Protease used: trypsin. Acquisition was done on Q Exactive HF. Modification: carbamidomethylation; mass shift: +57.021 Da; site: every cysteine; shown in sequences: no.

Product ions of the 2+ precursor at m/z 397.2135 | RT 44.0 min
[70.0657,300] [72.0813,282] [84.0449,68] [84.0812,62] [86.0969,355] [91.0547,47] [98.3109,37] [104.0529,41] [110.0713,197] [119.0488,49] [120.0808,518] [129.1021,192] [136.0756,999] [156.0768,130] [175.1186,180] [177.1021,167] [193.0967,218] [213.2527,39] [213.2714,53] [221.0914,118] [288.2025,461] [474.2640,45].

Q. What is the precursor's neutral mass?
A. Using (m/z − 1.00728) × 2, the mass is 792.412 Da.

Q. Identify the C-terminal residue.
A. Arginine, R.

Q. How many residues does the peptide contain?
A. It contains 7 residues.

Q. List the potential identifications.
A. YGVADLR 0.95

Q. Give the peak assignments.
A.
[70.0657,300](unknown) [72.0813,282](imm V) [84.0449,68](unknown) [84.0812,62](unknown) [86.0969,355](imm L/I) [91.0547,47](unknown) [98.3109,37](unknown) [104.0529,41](unknown) [110.0713,197](unknown) [119.0488,49](unknown) [120.0808,518](unknown) [129.1021,192](unknown) [136.0756,999](imm Y) [156.0768,130](unknown) [175.1186,180](y_1) [177.1021,167](unknown) [193.0967,218](a_2) [213.2527,39](unknown) [213.2714,53](unknown) [221.0914,118](b_2) [288.2025,461](y_2) [474.2640,45](y_4).

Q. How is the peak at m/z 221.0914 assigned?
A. The peak at m/z 221.0914 is b_2: the first 2 residues (YG), charge 1+.

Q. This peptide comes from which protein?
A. Prolyl oligopeptidase family serine peptidase (NMQ05_06540, A0ACD4B934, Microbacterium maritypicum), residues 507 to 513; it is shared, with other genes numbering 3.

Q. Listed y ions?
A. y1, y2 and y4.